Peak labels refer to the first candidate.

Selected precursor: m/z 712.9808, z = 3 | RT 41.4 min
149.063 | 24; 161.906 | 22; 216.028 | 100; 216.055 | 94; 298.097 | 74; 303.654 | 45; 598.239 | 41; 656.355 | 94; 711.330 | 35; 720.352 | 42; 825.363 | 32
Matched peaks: 720.352 (y6); 298.097 (b2); 598.239 (b6); 711.330 (b7); 825.363 (b8); 656.355 (y6-CH4SO)
Candidates, best first:
  C(cam)HGSGVINM(ox)DTQTPLGM(ox)MR (about even)
  C(cam)HGSGVINM(ox)DTQTPLGMM(ox)R (about even)
The peaks do not settle the modification site.
Organism: Streptococcus mutans

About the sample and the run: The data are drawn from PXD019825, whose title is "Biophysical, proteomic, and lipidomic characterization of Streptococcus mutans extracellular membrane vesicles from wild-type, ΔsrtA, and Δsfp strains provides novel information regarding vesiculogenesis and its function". Organism: Streptococcus mutans serotype C. Experimental condition: material: cytoplasmic membrane; medium: Terleckyj defined medium; genotype: sfp deletion. Proteins were cut into peptides with trypsin. Analysis was carried out on Q Exactive HF.